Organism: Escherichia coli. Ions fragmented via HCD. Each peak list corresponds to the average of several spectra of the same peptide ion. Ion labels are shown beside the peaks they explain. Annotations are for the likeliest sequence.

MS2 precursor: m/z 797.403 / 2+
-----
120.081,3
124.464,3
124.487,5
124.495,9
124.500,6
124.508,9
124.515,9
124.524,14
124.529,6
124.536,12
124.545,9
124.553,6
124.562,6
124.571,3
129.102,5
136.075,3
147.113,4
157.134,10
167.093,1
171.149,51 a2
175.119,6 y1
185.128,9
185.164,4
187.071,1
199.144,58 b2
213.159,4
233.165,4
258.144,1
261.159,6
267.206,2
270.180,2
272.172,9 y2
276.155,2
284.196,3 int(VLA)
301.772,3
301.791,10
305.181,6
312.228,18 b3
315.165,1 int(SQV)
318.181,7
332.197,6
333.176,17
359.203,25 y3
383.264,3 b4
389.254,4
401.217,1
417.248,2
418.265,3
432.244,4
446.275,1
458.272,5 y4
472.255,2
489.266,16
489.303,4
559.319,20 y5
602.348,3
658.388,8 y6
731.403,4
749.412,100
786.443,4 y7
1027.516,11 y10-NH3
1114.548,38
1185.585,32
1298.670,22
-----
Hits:
- VVLAS[Phospho]NGSQVTVSPR [95%]
Modified residues: phosphorylation on S5
Share of listed intensity explained: 33%
Bond coverage: 10 of 14